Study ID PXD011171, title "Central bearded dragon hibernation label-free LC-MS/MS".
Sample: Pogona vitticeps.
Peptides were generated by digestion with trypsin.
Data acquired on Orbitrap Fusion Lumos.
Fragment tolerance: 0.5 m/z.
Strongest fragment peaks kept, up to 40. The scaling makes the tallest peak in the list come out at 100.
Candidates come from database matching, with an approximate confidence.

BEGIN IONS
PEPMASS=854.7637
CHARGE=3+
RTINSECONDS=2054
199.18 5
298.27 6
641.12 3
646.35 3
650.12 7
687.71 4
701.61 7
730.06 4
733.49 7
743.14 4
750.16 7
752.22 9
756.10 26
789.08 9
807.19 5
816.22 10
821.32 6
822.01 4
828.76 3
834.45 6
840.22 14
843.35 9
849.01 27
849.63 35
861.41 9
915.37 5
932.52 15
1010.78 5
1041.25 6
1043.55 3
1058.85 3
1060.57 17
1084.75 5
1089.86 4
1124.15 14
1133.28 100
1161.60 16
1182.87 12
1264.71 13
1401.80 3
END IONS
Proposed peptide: TPVPSPVRSASGQHTQAQSAQSGQR, 0.99
PTMs: none
Precursor mass error: -0.1 ppm
Explained intensity: 77%
Bonds covered: 12 of 24
Order not shown by the fragments: T1-P2, P6-R8, S9-Q13, Q18-S19, A20-Q21, S22-R25
Identified fragments: 199.18 -> b2, 298.27 -> b3, 646.35 -> y6, 650.12 -> y12²⁺, 701.61 -> b14²⁺, 752.22 -> b15²⁺, 756.10 -> y22³⁺, 789.08 -> y23³⁺, 807.19 -> b16-H2O²⁺, 816.22 -> b16²⁺, 834.45 -> b8, 843.35 -> y8-H2O or b17-NH3²⁺, 849.01 -> precursor-H2O³⁺, 861.41 -> y8, 932.52 -> y9, 1041.25 -> y20²⁺, 1043.55 -> y10-NH3, 1058.85 -> b21²⁺, 1060.57 -> y10, 1084.75 -> y21²⁺, 1124.15 -> y22-H2O²⁺, 1133.28 -> y22²⁺, 1161.60 -> y11, 1182.87 -> y23²⁺, 1264.71 -> b13, 1401.80 -> b14